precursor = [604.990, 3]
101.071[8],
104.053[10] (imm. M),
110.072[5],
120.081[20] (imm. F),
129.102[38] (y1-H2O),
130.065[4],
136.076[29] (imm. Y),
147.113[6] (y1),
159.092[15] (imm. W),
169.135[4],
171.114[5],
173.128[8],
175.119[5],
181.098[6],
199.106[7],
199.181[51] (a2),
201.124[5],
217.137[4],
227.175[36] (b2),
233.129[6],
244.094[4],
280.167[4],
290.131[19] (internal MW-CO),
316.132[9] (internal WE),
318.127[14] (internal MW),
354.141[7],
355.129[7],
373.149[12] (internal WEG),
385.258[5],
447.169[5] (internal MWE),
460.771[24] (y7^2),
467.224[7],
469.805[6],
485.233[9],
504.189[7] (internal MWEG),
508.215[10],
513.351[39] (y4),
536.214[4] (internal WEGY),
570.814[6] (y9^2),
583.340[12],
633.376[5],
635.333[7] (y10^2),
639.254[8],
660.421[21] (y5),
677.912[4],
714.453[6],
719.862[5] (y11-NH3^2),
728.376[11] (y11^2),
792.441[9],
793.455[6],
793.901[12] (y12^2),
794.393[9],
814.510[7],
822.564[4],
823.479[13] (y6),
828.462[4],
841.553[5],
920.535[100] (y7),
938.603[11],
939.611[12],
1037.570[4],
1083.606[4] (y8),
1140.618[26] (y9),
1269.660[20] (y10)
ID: ILMWEGYPYFPLRK
How sure: 0.99
Mods: none
Elemental formula: C90H129N19O19S
Monoisotopic mass: 1811.9433 Da
Matched intensity: 70%
Protein: NADH-quinone oxidoreductase subunit C (nuoC, B2UPT7)
Precursor neutral mass: 1811.948 Da

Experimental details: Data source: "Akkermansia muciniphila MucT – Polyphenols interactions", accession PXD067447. The sample is from Akkermansia muciniphila ATCC BAA-835. The sample was digested using trypsin. Instrument and fragmentation method: Orbitrap Exploris 480, HCD.